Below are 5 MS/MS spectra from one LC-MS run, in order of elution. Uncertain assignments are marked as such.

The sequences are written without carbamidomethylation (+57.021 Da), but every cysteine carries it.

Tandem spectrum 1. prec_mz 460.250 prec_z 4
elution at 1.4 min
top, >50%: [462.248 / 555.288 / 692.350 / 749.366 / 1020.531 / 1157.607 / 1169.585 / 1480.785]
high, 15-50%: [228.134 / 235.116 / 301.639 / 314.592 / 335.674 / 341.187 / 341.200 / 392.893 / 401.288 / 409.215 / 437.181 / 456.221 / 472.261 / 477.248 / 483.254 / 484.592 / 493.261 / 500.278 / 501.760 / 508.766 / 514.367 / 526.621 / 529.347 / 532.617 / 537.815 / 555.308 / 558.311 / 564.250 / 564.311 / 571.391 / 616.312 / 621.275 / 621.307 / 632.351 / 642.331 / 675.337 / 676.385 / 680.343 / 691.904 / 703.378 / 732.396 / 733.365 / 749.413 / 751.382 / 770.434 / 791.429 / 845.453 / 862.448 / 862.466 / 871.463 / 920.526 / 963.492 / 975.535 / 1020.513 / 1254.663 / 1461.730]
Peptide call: NKPHLNIGTIGHVDHGK as its M+1 isotope
Posterior probability: 0.60
Other candidates: NKPHLN[+0.9840]IGTIGHVDHGK [0.20]; N[+0.9840]KPHLNIGTIGHVDHGK [0.05]
Ions assigned, assuming the first:
- 341.187: y3
- 456.221: y4
- 462.248: int PHLN
- 477.248: b4
- 501.760: y10-H2O(2+)
- 555.288: y5
- 558.311: y11-H2O(2+)
- 564.311: b11-H2O(2+)
- 632.351: int PHLNIG
- 692.350: y6
- 749.366: y7
- 749.413: y14(2+)
- 862.448: y8
- 963.492: y9
- 975.535: b9
- 1020.531: y10
- 1480.785: y14-NH3

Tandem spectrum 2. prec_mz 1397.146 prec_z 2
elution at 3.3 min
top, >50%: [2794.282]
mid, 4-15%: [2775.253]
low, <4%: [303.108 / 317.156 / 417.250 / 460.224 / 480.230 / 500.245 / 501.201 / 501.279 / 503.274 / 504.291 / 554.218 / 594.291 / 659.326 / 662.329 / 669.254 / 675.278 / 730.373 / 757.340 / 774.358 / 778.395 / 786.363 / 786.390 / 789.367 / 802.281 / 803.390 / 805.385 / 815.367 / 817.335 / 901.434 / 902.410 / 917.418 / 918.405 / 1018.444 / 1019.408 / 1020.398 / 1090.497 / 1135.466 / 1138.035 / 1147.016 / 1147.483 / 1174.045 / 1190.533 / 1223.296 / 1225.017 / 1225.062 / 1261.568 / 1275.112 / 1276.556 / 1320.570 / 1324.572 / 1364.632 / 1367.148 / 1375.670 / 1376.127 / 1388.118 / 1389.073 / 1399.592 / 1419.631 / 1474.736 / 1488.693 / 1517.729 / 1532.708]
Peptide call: NMVTGAAQ[+0.9840]MDGAILVCAATDGPM[+15.9949]PQTR
Posterior probability: 0.55
Other candidates: N[+0.9840]MVTGAAQMDGAILVCAATDGPM[+15.9949]PQTR [0.20]
The doubt is over which residue is modified.
Ions assigned, assuming the first:
- 501.279: y4
- 774.358: b8
- 917.418: y8
- 1018.444: y9
- 1020.398: b10
- 1225.062: y24(2+)
- 1261.568: b13
- 1320.570: y12
- 1388.118: precursor-H2O(2+)
- 1419.631: y13
- 1532.708: y14

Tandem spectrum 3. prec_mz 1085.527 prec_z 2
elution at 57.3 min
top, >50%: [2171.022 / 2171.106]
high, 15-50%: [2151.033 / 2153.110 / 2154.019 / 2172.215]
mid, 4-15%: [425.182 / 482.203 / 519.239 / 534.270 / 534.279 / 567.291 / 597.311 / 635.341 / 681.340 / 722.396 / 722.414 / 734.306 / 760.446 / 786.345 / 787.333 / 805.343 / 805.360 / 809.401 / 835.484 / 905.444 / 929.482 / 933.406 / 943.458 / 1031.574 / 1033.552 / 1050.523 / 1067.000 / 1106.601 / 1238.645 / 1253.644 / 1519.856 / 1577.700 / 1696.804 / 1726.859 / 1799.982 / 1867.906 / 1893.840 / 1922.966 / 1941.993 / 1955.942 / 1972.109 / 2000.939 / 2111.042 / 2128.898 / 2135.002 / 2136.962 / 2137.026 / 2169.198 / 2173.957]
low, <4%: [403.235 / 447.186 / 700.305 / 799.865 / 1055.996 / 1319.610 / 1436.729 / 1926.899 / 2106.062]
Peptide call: VAM[+15.9949]Q[+0.9840]DATAQMALLQFMQAGK
Posterior probability: 0.85
Ions assigned:
- 403.235: y4
- 447.186: b4
- 534.270: y5
- 681.340: y6
- 734.306: b7
- 787.333: b8-H2O
- 805.343: b8
- 809.401: y7
- 905.444: y8-NH3
- 933.406: b9
- 1106.601: y10
- 1436.729: y13

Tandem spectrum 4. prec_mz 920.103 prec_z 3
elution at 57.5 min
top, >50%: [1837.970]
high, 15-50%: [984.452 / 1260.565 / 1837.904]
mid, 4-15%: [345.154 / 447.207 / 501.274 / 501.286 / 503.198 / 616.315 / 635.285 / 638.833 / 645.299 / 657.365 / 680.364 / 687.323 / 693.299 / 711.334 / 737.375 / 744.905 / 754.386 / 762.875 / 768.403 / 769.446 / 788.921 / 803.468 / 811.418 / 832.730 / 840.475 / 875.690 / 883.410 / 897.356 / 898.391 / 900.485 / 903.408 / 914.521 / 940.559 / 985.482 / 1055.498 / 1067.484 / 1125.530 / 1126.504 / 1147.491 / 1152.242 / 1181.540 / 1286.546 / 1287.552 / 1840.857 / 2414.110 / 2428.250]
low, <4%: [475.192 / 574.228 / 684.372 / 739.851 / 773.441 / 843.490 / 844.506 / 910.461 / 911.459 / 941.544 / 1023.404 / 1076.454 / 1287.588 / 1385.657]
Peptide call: NMVTGAAQMDGAILVCAATD[-18.0106]GPMPQTR
Posterior probability: 0.35
Ions assigned:
- 345.154: b3
- 501.274: y4
- 645.299: b7
- 883.410: y8
- 984.452: y9
- 1055.498: y10
- 1076.454: b11
- 1126.504: y11
- 1147.491: b12
- 1260.565: b13
- 1286.546: y12
- 1287.552: y12 13C
- 1385.657: y13
- 2414.110: y24

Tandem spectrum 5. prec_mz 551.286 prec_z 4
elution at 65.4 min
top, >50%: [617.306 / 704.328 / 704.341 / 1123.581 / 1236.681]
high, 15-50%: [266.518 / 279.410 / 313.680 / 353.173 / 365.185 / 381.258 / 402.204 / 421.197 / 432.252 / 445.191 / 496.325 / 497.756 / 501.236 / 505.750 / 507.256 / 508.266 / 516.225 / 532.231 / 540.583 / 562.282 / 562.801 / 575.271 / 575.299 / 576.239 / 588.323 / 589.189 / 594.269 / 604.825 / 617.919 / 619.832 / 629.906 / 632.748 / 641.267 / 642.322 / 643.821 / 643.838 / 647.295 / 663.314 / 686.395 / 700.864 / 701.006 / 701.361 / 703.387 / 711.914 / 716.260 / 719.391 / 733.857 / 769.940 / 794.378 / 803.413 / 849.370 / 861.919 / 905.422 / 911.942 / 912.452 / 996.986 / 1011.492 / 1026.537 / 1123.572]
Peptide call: LPGIVAEGRS[+27.9949]DLYVSDAFHK
Posterior probability: 0.25
Other candidates: [+27.9949]-LPGIVAEGRSDLYVSDAFHK [0.10]
The doubt is over which residue is modified.
Ions assigned, assuming the first:
- 402.204: y7(2+)
- 562.282: b11(2+)
- 617.306: y5
- 704.341: y6
- 803.413: y7
- 861.919: y15(2+)
- 1123.572: b11
- 1236.681: b12

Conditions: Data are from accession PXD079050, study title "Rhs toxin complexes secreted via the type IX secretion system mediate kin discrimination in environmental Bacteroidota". Sample species: Chryseobacterium nematophagum. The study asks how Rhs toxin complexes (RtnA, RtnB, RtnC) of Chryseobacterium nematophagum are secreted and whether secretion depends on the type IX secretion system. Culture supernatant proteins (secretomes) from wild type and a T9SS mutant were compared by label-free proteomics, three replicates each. The sample: material: culture supernatant (secreted proteins); time: overnight culture; extract: TCA precipitation. The protease used was trypsin. Note that the instrument was timsTOF HT.